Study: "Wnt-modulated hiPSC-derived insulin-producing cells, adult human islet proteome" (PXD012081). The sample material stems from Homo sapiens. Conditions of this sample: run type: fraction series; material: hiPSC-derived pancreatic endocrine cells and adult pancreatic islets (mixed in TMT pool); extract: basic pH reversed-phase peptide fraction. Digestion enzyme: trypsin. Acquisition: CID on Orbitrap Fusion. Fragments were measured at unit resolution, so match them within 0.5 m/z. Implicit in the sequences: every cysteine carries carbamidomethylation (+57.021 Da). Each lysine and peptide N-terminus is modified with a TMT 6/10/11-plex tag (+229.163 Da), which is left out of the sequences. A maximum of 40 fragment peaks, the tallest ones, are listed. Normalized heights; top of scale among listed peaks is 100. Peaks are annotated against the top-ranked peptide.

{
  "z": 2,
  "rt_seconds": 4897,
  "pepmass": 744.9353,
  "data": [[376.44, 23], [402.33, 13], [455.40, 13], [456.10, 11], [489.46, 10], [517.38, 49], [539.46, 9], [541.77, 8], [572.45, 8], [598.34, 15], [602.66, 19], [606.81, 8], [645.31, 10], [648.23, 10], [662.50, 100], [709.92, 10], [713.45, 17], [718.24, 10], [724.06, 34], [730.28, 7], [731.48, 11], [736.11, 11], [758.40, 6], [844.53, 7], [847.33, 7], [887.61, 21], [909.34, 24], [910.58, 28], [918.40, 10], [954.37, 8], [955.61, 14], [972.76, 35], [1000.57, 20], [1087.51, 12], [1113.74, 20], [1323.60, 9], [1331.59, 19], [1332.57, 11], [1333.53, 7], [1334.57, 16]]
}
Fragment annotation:
376.44 y1
602.66 y3
731.48 y4
844.53 y5
972.76 y6
402.33 b2
517.38 b3
645.31 b4
758.40 b5
887.61 b6
1000.57 b7
1113.74 b8
489.46 y2 or a3
736.11 p-H2O++
What it could be:
1) GDDQLELIK, confident
Modifications: only the fixed ones; Intensity explained: 38%; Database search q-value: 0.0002; Neutral mass: 1487.856 Da; Order not shown by the fragments: G1-D2